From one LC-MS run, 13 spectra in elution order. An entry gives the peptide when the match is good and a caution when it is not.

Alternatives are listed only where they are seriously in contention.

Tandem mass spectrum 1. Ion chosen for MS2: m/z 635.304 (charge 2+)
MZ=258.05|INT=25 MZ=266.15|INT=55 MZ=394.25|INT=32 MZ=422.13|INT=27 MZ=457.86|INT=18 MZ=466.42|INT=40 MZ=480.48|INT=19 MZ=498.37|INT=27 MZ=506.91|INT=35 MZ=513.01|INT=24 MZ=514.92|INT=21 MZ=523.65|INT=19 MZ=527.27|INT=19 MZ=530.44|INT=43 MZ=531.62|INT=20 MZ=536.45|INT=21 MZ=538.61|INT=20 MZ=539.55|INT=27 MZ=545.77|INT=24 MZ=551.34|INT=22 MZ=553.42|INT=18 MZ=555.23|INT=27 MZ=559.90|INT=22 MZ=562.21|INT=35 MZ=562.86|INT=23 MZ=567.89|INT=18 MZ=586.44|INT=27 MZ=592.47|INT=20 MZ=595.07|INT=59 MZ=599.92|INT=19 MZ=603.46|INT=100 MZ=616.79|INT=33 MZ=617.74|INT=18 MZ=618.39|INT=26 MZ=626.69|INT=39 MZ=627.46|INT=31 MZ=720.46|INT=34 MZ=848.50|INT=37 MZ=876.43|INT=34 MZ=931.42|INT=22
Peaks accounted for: 258.05 [y2-NH3], 266.15 [b2], 394.25 [b3], 422.13 [y3], 498.37 [b8++], 592.47 [b5], 626.69 [precursor-H2O++], 720.46 [b6], 848.50 [b7], 876.43 [y7]
Top candidate: HQKPTQQM[Oxidation]QQ
Chance of being right: 0.99
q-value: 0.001

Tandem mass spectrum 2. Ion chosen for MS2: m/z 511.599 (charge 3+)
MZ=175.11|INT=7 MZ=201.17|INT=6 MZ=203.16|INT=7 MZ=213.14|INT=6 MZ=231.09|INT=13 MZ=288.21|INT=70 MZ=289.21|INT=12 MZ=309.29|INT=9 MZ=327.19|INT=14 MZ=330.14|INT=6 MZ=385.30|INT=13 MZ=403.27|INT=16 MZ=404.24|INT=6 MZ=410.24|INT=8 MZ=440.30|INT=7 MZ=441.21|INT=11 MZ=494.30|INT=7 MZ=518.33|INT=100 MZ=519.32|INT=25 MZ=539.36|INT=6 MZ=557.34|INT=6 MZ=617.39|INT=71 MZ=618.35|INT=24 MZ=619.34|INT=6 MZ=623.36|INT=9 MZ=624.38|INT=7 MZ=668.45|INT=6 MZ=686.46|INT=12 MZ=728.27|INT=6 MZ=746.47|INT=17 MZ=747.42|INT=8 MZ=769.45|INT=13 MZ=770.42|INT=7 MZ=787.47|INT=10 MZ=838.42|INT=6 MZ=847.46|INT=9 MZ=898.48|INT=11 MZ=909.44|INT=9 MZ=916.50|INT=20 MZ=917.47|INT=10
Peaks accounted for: 175.11 [y1], 288.21 [y2], 309.29 [y5++], 385.30 [y3-H2O or b7-H2O++], 403.27 [y3], 404.24 [y3 isotope], 518.33 [y4], 519.32 [y4 isotope], 557.34 [b5], 617.39 [y5], 618.35 [y5 isotope], 623.36 [b11++], 668.45 [b6-H2O], 686.46 [b6], 746.47 [y6], 747.42 [y6 isotope], 769.45 [b7-H2O], 787.47 [b7], 847.46 [y7], 898.48 [b8-H2O], 916.50 [b8], 917.47 [b8 isotope]
Top candidate: VKDLTETEVN[Deamidated]DLR
Chance of being right: 0.98
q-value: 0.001

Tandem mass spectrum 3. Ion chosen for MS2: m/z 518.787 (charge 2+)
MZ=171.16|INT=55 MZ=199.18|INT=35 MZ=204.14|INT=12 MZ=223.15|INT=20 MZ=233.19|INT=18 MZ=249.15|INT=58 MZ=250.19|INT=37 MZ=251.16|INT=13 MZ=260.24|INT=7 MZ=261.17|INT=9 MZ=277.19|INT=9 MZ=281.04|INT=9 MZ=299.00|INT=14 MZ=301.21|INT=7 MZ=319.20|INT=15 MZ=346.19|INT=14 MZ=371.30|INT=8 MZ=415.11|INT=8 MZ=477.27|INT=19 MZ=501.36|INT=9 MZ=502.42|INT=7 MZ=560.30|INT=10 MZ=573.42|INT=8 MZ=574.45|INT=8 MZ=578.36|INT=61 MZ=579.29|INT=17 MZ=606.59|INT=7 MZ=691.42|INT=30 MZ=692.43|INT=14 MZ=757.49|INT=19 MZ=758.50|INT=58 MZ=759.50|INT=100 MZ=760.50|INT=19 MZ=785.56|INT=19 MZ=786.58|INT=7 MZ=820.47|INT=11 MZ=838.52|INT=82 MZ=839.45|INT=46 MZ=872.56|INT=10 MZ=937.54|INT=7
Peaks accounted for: 171.16 [a2], 199.18 [b2], 204.14 [y2], 301.21 [y3-H2O], 319.20 [y3], 346.19 [b3 or y7++], 477.27 [y5], 560.30 [b5 or y6-H2O], 578.36 [y6], 579.29 [y6 isotope], 691.42 [y7], 692.43 [y7 isotope], 820.47 [y8-H2O], 838.52 [y8], 839.45 [y8 isotope], 872.56 [b9-H2O], 937.54 [y9]
Top candidate: VVFITGTN[Deamidated]GK
Chance of being right: 0.98
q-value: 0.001

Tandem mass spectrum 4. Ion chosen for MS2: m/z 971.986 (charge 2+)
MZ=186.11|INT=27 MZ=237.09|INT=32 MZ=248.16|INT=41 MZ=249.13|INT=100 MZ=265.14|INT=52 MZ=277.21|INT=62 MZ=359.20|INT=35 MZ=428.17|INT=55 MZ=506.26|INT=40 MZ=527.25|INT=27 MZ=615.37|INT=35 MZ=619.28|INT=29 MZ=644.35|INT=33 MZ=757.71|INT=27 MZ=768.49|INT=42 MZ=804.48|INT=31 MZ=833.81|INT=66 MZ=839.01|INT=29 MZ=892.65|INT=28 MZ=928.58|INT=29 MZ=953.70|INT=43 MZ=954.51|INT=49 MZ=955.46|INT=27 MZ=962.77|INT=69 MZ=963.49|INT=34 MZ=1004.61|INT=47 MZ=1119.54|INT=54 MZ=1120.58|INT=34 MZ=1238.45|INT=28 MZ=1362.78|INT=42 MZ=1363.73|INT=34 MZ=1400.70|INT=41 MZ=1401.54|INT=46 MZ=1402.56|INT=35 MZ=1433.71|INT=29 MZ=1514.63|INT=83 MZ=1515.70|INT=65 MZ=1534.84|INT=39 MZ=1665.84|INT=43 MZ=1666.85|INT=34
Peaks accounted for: 248.16 [y2], 249.13 [a2], 277.21 [b2], 359.20 [y3-H2O], 506.26 [y4], 619.28 [y5], 804.48 [y7], 839.01 [b15-H2O++], 962.77 [precursor-H2O++], 1004.61 [y9], 1119.54 [y10], 1120.58 [y10 isotope], 1362.78 [y12], 1363.73 [y12 isotope], 1433.71 [y13], 1534.84 [y14], 1665.84 [y15], 1666.85 [y15 isotope]
Top candidate: YIMTADKDSLNALEETK at M+1
Chance of being right: 0.90
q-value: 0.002

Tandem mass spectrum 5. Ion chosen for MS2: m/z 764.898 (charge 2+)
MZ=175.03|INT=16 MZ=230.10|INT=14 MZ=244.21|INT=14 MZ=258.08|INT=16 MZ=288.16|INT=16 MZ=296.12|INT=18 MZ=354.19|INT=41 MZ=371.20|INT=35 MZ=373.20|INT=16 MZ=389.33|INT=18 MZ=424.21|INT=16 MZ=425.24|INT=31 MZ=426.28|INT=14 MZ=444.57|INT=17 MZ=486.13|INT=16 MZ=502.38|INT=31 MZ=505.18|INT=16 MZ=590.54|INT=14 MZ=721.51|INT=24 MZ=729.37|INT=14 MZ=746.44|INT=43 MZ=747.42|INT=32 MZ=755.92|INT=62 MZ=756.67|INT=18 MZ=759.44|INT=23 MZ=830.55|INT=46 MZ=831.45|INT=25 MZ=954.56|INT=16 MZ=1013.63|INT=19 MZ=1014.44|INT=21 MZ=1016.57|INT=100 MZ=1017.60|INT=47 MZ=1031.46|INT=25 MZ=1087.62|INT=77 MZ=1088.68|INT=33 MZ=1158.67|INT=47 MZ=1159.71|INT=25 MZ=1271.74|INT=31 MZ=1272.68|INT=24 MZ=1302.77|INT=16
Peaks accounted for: 175.03 [y1], 230.10 [a2], 258.08 [b2], 288.16 [y2], 354.19 [b3-NH3], 371.20 [b3], 389.33 [y3], 424.21 [b4-H2O], 425.24 [b4-NH3], 755.92 [precursor-H2O++], 759.44 [y6], 830.55 [y7], 831.45 [y7 isotope], 1016.57 [y9], 1017.60 [y9 isotope], 1087.62 [y10], 1088.68 [y10 isotope], 1158.67 [y11], 1159.71 [y11 isotope], 1271.74 [y12], 1272.68 [y12 isotope]
Top candidate: QELAAGEAQLETLR
Chance of being right: 0.90
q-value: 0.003

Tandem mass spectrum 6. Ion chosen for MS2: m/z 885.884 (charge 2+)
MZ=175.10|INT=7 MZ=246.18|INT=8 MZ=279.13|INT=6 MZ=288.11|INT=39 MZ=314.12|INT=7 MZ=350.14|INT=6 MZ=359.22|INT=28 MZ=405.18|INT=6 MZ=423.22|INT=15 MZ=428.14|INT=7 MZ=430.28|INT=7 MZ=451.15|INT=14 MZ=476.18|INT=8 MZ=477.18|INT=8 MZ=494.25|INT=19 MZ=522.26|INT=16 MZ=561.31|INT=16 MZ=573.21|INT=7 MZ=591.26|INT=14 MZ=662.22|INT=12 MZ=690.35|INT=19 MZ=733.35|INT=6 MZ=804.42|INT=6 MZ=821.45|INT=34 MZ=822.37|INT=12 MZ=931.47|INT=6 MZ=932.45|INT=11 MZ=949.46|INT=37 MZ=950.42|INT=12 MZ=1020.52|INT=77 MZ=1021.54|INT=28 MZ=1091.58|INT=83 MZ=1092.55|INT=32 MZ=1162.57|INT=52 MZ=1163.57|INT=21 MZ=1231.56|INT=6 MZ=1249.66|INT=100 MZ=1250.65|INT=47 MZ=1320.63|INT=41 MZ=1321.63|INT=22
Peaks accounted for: 175.10 [y1], 246.18 [y2], 288.11 [b3], 359.22 [y3], 423.22 [a4], 451.15 [b4], 494.25 [a5], 522.26 [b5], 561.31 [y5], 591.26 [b6-H2O], 662.22 [b7-H2O], 690.35 [y6], 733.35 [b8-H2O], 821.45 [y7], 822.37 [b9], 931.47 [y8-H2O], 932.45 [y8-NH3 or b10-H2O], 949.46 [y8], 950.42 [b10], 1020.52 [y9], 1021.54 [y9 isotope], 1091.58 [y10], 1092.55 [y10 isotope], 1162.57 [y11], 1163.57 [y11 isotope], 1231.56 [y12-H2O], 1249.66 [y12], 1250.65 [y12 isotope], 1320.63 [y13], 1321.63 [y13 isotope]
Top candidate: N[Deamidated]GDYASAAAQMESDIAR
Chance of being right: 0.99
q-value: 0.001

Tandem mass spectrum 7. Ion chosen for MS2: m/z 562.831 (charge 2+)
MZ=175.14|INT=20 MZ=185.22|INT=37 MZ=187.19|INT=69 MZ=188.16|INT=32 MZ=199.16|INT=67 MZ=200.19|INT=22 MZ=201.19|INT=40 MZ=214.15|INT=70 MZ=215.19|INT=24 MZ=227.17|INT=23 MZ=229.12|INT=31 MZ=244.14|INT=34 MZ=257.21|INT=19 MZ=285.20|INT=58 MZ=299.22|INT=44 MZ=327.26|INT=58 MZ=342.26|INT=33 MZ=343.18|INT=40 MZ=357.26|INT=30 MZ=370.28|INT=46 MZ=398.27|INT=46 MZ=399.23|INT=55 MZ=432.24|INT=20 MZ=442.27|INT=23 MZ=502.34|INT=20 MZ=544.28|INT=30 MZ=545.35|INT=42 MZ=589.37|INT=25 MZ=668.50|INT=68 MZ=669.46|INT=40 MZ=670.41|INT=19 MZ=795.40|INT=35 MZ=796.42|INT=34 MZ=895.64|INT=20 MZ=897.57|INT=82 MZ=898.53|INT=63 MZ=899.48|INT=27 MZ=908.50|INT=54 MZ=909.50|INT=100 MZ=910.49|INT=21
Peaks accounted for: 199.16 [a2], 227.17 [b2], 244.14 [y2], 342.26 [b3], 442.27 [y4], 898.53 [y8], 899.48 [y8 isotope]
Top candidate: LIDILN[Deamidated]PTPK
Chance of being right: 0.45

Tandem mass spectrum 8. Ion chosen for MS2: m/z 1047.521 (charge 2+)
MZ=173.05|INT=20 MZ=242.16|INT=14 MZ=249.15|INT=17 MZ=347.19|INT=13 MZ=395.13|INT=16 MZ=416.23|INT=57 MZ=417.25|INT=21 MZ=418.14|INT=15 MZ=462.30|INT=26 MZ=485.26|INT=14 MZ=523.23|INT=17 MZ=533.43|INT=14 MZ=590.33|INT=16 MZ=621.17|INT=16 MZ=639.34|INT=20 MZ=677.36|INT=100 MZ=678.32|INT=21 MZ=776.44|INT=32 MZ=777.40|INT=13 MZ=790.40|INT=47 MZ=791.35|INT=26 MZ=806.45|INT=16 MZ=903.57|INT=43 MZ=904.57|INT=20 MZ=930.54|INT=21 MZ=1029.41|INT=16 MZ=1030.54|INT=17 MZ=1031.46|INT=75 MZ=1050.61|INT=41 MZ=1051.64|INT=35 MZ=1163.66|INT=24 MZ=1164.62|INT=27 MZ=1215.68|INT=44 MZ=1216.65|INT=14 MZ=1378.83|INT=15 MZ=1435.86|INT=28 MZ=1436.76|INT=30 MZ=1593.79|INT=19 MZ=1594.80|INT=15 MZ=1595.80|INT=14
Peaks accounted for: 173.05 [a2], 347.19 [y3], 462.30 [y4], 590.33 [y5], 677.36 [y6], 678.32 [y6 isotope], 790.40 [y7], 791.35 [y7 isotope], 903.57 [y8], 904.57 [y8 isotope], 1050.61 [y9], 1163.66 [y10], 1378.83 [y12], 1435.86 [y13], 1436.76 [y13 isotope], 1593.79 [y15], 1594.80 [y15 isotope]
Top candidate: SIGN[Deamidated]GAGTGSQLFLLSQDEAK
Chance of being right: 0.90

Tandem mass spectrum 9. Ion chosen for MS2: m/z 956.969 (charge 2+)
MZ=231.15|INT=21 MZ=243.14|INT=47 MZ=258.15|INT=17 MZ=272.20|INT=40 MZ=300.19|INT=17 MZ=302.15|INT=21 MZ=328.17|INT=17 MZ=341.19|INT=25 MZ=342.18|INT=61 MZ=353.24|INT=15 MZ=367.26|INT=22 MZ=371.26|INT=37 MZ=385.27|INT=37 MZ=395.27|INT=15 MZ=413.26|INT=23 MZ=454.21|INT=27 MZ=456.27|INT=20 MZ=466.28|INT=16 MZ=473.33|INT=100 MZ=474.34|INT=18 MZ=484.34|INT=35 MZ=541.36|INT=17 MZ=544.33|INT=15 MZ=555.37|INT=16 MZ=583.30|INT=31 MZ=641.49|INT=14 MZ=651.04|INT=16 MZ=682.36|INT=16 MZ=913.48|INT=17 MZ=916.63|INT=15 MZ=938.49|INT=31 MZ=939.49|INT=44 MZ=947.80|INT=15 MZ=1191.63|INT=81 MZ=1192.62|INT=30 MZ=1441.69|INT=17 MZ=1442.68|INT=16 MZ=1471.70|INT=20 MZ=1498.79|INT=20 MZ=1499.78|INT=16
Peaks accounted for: 231.15 [b2], 302.15 [b3], 454.21 [b5-H2O], 541.36 [b6-H2O], 947.80 [precursor-H2O++], 1191.63 [y10], 1192.62 [y10 isotope], 1441.69 [y12], 1442.68 [y12 isotope], 1498.79 [y13], 1499.78 [y13 isotope]
Top candidate: TEALGSYPSDTINEIFR
Chance of being right: 0.80

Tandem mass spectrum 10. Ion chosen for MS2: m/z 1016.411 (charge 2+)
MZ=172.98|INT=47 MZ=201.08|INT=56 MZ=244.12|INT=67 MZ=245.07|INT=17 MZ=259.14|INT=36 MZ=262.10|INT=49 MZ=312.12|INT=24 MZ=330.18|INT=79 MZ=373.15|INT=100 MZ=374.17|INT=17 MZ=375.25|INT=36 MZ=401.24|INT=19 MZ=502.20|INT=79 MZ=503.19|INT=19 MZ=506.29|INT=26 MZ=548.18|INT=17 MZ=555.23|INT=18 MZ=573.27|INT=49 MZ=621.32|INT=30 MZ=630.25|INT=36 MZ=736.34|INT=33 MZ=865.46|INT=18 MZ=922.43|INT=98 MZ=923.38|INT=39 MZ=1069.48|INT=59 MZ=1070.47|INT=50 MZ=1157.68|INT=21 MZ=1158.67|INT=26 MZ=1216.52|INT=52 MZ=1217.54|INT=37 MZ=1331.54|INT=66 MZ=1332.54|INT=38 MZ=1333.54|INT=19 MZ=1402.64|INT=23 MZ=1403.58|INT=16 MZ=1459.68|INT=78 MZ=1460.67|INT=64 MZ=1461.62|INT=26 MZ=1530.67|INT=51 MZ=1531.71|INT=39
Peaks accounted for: 172.98 [b1], 244.12 [b2], 262.10 [y2], 373.15 [b3], 374.17 [b3 isotope], 375.25 [y3], 502.20 [b4], 503.19 [b4 isotope], 506.29 [y4], 555.23 [b5-H2O], 573.27 [b5], 621.32 [y5], 630.25 [b6], 736.34 [y6], 865.46 [y7], 922.43 [y8], 923.38 [y8 isotope], 1069.48 [y9], 1070.47 [y9 isotope], 1216.52 [y10], 1217.54 [y10 isotope], 1331.54 [y11], 1332.54 [y11 isotope], 1402.64 [y12], 1403.58 [y12 isotope], 1459.68 [y13], 1460.67 [y13 isotope], 1530.67 [y14], 1531.71 [y14 isotope]
Top candidate: [Carbamyl]-EAEEAGADFFGEDDMIDK
Chance of being right: 0.90
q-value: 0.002

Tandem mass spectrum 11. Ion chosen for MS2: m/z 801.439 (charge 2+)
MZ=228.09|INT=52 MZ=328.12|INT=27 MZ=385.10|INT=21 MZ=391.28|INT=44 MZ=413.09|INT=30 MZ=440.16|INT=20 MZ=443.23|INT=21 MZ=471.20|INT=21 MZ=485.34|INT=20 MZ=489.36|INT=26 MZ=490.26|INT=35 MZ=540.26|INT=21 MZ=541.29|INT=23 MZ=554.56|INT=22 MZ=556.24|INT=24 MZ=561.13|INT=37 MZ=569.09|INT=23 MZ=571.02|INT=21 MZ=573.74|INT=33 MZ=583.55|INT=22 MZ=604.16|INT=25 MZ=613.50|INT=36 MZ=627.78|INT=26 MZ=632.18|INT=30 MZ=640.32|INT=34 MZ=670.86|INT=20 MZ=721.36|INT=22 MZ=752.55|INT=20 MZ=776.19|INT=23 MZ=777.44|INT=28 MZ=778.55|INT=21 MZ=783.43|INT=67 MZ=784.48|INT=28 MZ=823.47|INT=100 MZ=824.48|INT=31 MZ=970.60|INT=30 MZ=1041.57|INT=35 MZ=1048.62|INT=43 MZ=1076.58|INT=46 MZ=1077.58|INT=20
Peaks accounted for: 228.09 [b2], 391.28 [b3], 490.26 [b4], 561.13 [b5], 613.50 [y5], 632.18 [b6], 823.47 [y7], 824.48 [y7 isotope], 970.60 [y8], 1041.57 [y9]
Top candidate: [Carbamyl]-IAYVAAM[Oxidation]PIPEVIR
Chance of being right: 0.90
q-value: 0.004

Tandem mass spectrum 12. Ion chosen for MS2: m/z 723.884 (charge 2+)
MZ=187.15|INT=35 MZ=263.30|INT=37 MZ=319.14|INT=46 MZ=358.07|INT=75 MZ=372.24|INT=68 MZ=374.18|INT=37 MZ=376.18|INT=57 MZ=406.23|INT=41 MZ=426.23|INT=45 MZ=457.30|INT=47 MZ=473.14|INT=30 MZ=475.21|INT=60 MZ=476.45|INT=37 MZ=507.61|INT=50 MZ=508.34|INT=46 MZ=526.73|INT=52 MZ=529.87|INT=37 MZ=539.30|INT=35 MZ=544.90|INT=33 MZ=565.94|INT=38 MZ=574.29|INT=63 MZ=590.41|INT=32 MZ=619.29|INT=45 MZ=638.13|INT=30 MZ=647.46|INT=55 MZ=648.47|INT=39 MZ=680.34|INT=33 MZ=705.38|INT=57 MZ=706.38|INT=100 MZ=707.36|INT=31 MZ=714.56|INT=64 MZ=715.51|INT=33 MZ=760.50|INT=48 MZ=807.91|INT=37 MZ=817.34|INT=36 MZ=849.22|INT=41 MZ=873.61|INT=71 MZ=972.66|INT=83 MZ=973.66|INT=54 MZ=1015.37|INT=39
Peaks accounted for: 319.14 [b3 or y3], 376.18 [b4], 475.21 [b5], 574.29 [b6], 590.41 [y6], 647.46 [y7], 760.50 [y8], 873.61 [y9], 972.66 [y10], 973.66 [y10 isotope]
Top candidate: [Carbamyl]-MGSGVVLLGSALDGK
Chance of being right: 0.80

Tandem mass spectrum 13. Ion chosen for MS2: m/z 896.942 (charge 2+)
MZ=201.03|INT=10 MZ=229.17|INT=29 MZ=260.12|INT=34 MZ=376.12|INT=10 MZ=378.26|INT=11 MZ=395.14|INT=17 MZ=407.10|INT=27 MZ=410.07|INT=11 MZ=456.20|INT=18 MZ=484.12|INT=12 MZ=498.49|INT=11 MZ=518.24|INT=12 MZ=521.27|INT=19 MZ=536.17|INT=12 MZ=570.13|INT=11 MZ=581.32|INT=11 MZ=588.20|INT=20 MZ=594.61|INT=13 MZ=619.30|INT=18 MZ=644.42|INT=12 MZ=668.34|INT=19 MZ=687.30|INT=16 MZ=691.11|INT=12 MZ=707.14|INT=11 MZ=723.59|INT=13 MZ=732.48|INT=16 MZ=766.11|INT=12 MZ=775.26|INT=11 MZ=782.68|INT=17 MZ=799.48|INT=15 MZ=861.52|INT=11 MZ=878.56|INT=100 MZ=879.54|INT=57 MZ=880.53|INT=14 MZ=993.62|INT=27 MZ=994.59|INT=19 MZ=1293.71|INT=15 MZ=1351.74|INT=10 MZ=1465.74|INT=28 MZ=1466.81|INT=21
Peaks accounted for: 201.03 [a2], 229.17 [b2], 260.12 [y2], 521.27 [y4], 668.34 [y5], 861.52 [y7-NH3], 878.56 [y7], 879.54 [y7 isotope], 993.62 [y8], 994.59 [y8 isotope], 1293.71 [y11], 1465.74 [y13], 1466.81 [y13 isotope]
Top candidate: IDVN[Deamidated]GDNADPLFNFLK
Chance of being right: 0.65
Competing matches: IDVNGDN[Deamidated]ADPLFNFLK [0.20]

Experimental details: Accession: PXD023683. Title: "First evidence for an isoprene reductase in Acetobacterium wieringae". Experimental condition: organism: enrichment culture (Acetobacterium wieringae and Comamonas sp.); material: cells; medium: H2/bicarbonate minimal medium; treatment: no isoprene; time: 10 days. Digestion enzyme: trypsin. Fragment spectra were generated by HCD and measured on Orbitrap Fusion Lumos. Fragment tolerance: 0.5 m/z.